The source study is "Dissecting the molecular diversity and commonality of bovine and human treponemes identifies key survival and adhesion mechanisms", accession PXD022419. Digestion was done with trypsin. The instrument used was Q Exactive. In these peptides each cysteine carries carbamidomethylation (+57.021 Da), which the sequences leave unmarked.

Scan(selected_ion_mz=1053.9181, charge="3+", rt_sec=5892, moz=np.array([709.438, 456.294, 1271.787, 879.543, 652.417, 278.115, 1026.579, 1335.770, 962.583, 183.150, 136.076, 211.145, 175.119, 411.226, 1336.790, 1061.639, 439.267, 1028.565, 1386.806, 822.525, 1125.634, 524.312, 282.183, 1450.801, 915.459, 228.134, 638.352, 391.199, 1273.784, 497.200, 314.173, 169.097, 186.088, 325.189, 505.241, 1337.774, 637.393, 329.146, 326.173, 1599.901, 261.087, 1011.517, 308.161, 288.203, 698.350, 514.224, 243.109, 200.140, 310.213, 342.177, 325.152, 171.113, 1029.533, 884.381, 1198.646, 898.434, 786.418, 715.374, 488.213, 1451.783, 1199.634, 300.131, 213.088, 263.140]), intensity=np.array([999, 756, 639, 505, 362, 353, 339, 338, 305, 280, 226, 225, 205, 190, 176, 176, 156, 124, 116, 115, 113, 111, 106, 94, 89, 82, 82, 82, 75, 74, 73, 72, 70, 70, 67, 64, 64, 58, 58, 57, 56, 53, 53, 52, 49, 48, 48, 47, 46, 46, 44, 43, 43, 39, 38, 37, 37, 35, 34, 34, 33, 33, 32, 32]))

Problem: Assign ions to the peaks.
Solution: immonium Y (136.08); int. PA (169.10); int. IG (171.11); y1+ (175.12); int. PI-CO (183.15); int. GQ (186.09); int. NL-CO (200.14); int. PI (211.15); int. DP (213.09); int. NL (228.13); int. GQG (243.11); b2-NH3+ (261.09); b2+ (278.12); int. PIA (282.18); y2+ (288.20); int. GQGG (300.13); int. PLV (310.21); int. IAE (314.17); int. LNP (325.19); int. DPL (326.17); int. GGVD (329.15); int. NLN (342.18); b3+ (391.20); int. PIAE (411.23); y4-NH3+ (439.27); y4+ (456.29); b4-NH3+ (488.21); b4+ (505.24); int. PIAEI (524.31); int. PIAEII (637.39); y6+ (652.42); b6-NH3+ (698.35); y7+ (709.44); b6+ (715.37); b7+ (786.42); y8+ (822.53); y9+ (879.54); b8-NH3+ (898.43); b8+ (915.46); y10-CH4SO+ (962.58); b9-NH3+ (1011.52); y10+ (1026.58); b11+ (1198.65); y13-CH4SO+ (1271.79); y14-CH4SO+ (1386.81); y14+ (1450.80)

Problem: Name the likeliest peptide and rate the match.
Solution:
1) YNLNPIAEIIGIGQGGVDPLVM[Oxidation]GLGPVPAIR (confident)

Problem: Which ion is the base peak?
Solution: For m/z 709.438, the assignment is y7+: the last 7 residues (GPVPAIR), charge 1+.

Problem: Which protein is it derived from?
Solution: Acetyl-CoA C-acetyltransferase (HMPREF9195_01621, A0AA87TEM2, Treponema medium), residues 270 to 300.